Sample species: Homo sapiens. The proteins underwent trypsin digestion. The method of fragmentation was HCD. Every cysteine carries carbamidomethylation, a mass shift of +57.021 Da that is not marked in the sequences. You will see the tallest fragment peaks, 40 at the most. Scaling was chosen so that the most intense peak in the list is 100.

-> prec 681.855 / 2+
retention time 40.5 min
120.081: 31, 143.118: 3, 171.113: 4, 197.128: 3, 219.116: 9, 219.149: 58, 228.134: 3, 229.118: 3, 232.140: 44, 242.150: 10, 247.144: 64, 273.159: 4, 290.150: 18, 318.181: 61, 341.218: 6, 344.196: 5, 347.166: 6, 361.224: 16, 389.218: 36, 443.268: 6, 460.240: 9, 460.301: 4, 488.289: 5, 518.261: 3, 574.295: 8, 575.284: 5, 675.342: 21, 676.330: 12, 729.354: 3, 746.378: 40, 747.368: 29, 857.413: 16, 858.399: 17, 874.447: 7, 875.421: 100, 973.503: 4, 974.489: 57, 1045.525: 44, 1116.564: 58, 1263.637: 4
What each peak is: 232.140 is y2 +GR; 347.166 is y3 +D; 574.295 is y5 +NL; 675.342 is y6 +T; 746.378 is y7 +A; 875.421 is y8 +Q[Deamidated]; 974.489 is y9 +V; 1045.525 is y10 +A; 1116.564 is y11 +A; 1263.637 is y12 +F; 247.144 is b2 +VF; 318.181 is b3 +A; 389.218 is b4 +A; 488.289 is b5 +V; 729.354 is y7-NH3; 857.413 is y8-H2O; 858.399 is y8-NH3; 219.149 is a2; 361.224 is a4; 143.118 is internal AV-CO; 171.113 is internal AV; 228.134 is internal NL; 229.118 is internal VQ[Deamidated]; 242.150 is internal AAV; 290.150 is internal FAA; 120.081 is F immonium
Best hit: VFAAVQ[Deamidated]ATNLDGR (0.85); alternatively VFAAVQATN[Deamidated]LDGR (0.15)
Chemical formula: C59H95N17O20 | Protein: Zona pellucida-like domain-containing protein 1 (ZPLD1, Q8TCW7) | Position in protein: 215-227 | Organism: Homo sapiens | Residues whose order the peaks leave open: N9-L10, G12-R13